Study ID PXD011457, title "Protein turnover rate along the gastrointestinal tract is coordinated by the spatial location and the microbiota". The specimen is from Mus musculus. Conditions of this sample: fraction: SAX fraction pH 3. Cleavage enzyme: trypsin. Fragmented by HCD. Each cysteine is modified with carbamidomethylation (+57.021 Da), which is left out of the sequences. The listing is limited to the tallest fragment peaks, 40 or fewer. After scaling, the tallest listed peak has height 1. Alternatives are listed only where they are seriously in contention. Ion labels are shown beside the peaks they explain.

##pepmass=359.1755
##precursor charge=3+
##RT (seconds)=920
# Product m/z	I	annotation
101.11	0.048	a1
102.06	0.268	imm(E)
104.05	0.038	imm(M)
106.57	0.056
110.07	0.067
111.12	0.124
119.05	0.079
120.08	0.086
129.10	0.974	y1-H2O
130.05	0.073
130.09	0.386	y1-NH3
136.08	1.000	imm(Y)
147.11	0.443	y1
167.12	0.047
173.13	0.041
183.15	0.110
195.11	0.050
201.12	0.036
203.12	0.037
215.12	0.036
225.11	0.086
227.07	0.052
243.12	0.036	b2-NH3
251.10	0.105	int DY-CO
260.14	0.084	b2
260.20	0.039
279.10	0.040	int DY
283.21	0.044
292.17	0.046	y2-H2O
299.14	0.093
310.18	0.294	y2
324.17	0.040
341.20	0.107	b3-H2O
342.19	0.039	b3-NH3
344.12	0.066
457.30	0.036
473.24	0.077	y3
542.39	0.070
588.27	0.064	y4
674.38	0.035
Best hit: KMVEDYYK
Confidence in the match: almost certain
Other contenders: none
Modified residues: none
Elemental formula: C49H74N10O15S
Monoisotopic mass: 1074.5056 Da
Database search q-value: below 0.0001
Observed mass: 1074.505 Da
Order not fixed by the main ion series: K1-M2, V3-E4